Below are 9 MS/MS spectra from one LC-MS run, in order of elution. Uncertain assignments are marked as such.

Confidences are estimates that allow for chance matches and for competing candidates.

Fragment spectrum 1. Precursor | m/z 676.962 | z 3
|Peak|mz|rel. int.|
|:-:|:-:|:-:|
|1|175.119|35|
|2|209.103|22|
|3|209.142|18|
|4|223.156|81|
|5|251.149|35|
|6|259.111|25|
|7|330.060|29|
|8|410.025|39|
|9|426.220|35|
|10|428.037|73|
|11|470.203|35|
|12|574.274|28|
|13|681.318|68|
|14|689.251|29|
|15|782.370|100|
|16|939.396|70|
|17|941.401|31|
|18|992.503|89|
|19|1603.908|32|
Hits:
  HIAHDYSDPLTWS[Phospho]HNR - 0.85
  something else - 0.15
Monoisotopic mass: 2027.8639 Da
Species: Klebsiella pneumoniae
Order not fixed by the main ion series: H1-I2, A3-D5, Y6-D8, P9-S13, H14-N15
Labelled peaks:
y(1)+ 175.119
internal-AH 209.103
a(2)+ 223.156
b(2)+ 251.149
y(3)+ 426.220
b(8)++ 470.203
b(5)+ 574.274
y(5)-H3PO4+ 681.318
y(6)-H3PO4+ 782.370
b(8)+ 939.396
y(8)-H3PO4+ 992.503

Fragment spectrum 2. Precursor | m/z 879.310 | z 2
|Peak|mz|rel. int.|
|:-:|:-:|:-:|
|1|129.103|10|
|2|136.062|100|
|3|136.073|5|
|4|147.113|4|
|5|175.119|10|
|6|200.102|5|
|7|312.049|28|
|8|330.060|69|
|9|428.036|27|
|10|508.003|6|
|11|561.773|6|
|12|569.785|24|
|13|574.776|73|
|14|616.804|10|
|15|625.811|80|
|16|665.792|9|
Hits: none found

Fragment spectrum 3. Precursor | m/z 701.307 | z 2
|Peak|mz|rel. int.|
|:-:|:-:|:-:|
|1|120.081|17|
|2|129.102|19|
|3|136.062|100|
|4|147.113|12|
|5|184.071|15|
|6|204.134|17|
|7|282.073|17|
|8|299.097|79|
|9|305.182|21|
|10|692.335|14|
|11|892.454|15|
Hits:
  S[Phospho]NDLTVNC[Carbamidomethyl]LTGK - 0.99
Monoisotopic mass: 1400.6007 Da
Order not fixed by the main ion series: S1-L4, T5-V6, N7-L9
Labelled peaks:
y(1)-H2O+ 129.102
y(1)+ 147.113
b(2)-H3PO4+ 184.071
y(2)+ 204.134
b(3)-H3PO4+ 299.097
y(3)+ 305.182
y(6)+ 692.335
y(8)+ 892.454

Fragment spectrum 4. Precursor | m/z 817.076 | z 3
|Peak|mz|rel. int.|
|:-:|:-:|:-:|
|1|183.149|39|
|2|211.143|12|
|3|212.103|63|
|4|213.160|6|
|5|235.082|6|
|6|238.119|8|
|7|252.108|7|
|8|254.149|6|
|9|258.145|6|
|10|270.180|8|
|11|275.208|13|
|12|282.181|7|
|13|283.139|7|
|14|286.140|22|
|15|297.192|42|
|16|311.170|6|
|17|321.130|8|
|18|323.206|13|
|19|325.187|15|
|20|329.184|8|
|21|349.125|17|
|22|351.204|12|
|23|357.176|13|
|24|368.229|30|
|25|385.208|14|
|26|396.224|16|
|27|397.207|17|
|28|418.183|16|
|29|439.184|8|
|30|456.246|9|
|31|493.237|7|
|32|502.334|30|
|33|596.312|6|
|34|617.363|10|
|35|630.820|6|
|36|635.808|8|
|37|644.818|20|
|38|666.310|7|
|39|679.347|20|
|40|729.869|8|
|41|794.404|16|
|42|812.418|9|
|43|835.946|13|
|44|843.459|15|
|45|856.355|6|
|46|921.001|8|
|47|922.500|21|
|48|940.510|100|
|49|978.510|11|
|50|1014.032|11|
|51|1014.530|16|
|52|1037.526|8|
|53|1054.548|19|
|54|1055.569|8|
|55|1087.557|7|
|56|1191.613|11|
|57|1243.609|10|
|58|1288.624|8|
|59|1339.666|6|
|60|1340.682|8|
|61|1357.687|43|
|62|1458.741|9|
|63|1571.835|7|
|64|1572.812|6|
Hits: unassigned

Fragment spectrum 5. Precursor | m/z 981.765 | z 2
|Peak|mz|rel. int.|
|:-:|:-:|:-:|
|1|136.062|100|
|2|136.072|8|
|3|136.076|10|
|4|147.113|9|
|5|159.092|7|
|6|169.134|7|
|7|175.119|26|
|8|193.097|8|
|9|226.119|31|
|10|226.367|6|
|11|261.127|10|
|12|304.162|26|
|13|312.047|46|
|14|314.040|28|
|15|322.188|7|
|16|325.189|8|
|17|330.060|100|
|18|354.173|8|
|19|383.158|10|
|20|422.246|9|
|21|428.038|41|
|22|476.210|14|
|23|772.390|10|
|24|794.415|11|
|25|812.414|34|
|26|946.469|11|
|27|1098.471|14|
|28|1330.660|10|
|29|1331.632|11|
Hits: no peptide assigned

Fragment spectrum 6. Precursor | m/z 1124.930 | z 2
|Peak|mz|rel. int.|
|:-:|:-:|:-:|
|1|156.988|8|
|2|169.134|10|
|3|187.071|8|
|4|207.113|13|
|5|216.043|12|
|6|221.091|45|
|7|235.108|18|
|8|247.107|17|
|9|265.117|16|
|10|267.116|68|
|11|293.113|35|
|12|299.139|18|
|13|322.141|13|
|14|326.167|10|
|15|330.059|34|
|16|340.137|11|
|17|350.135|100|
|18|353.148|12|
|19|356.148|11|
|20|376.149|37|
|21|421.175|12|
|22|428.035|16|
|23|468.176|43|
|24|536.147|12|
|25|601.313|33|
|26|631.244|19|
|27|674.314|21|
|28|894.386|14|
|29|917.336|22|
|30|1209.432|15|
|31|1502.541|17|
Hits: no confident match

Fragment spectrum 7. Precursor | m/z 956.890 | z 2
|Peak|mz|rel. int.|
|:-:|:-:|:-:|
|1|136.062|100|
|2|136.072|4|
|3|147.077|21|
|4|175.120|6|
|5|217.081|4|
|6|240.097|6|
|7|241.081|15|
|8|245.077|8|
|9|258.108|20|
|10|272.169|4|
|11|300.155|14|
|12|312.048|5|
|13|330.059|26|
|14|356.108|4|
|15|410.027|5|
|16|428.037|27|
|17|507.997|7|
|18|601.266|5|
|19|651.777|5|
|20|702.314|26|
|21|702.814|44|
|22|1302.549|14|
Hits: no reliable match

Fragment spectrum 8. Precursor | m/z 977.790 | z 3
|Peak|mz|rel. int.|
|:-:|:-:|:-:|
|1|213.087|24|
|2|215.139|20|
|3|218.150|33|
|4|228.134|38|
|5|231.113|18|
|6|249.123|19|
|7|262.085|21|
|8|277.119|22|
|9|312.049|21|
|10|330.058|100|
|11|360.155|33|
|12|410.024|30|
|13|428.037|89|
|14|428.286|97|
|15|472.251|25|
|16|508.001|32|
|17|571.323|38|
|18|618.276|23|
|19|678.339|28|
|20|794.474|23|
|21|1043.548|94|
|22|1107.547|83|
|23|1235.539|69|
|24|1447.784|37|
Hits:
  NM[Oxidation]FIRPSDEELAEFEPDFIVM[Oxidation]NGAK - 0.60
  something else - 0.40
Labelled peaks:
y(2)+ 218.150
b(2)+ 262.085
internal-PDF 360.155
y(5)-CH4SO+ 472.251
y(6)-CH4SO+ 571.323
b(10)++ 618.276
b(5)+ 678.339
y(10)-CH4SO+ 1043.548
y(10)+ 1107.547
b(10)+ 1235.539

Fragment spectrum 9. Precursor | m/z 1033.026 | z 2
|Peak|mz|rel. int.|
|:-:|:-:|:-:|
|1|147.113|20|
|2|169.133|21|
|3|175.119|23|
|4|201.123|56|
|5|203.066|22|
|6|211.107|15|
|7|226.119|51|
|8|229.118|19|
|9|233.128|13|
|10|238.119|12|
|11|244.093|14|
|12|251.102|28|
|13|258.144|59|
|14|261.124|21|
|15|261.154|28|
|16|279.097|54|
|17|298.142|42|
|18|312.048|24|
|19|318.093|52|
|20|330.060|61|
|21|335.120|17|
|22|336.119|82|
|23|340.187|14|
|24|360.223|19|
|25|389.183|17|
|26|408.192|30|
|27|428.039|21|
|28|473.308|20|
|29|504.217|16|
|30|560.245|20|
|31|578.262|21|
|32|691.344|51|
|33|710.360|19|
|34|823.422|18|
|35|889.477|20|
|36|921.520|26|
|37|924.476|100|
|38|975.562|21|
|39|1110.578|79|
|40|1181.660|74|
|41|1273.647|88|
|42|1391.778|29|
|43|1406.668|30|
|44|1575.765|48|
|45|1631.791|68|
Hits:
  EVSDDQPLPYFSTILVNK - 0.90
Monoisotopic mass: 2064.0415 Da
Order not fixed by the main ion series: E1-V2, S3-Q6, P7-L8, P9-I14
Labelled peaks:
y(1)+ 147.113
a(2)+ 201.123
b(2)-H2O+ 211.107
b(2)+ 229.118
y(2)+ 261.154
b(3)-H2O+ 298.142
internal-SDD 318.093
y(3)+ 360.223
internal-PYF 408.192
y(4)+ 473.308
y(10)+ 1181.660
y(12)+ 1391.778
Likely interfering peptide: DYGVGSDVYSVTSFTELAR, 2+, precursor 1033.49. Ions: y(1)+ 175.119, b(2)+ 279.097, b(3)+ 336.119, y(8)+ 924.476, y(10)+ 1110.578, y(11)+ 1273.647, y(15)+ 1631.791

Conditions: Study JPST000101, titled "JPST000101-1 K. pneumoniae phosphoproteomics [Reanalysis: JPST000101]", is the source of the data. This one is from Klebsiella pneumoniae. Conditions of this sample: extract: phosphopeptide enrichment. The proteins underwent trypsin digestion. These spectra were measured on TripleTOF 5600.